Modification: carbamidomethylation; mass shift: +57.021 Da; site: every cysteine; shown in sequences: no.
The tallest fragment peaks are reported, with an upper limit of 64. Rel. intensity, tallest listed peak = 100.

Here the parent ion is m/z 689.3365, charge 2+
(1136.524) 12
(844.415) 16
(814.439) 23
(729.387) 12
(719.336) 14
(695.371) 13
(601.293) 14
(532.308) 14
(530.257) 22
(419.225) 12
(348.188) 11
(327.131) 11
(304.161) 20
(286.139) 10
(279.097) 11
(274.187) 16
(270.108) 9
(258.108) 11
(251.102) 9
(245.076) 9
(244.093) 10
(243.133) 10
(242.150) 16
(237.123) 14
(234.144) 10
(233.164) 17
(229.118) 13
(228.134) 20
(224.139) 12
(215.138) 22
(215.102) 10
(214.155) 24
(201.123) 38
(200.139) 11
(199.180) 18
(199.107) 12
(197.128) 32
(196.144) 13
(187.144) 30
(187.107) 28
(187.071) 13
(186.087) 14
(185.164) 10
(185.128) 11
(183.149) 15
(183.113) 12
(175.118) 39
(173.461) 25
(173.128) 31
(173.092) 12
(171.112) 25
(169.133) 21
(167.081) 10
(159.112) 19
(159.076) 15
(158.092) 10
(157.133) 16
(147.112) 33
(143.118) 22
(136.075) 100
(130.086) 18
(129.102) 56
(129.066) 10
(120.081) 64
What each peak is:
147.112,y1
234.144,y2
348.188,y3
419.225,y4
532.308,y5
695.371,y6
1136.524,y9
242.150,b2
129.102,y1-H2O
130.086,y1-NH3
224.139,b2-H2O
214.155,a2
136.075,immonium Y
ID: QLYDYYLANSK
Confidence in the match: very strong
Mods: none | Chemical formula: C64H92N14O20 | Calculated mass: 1376.6612 Da | Error: -2.0 ppm | Matched intensity: 27% | Bonds covered: 7 of 10 | Precursor neutral mass: 1376.658 Da | Residues the ladder does not order: Q1-L2, Y3-Y5

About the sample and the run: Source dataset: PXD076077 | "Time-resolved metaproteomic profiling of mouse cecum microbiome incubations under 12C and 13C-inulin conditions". Protease used: trypsin. MS2 spectra: HCD, acquired on Orbitrap Fusion.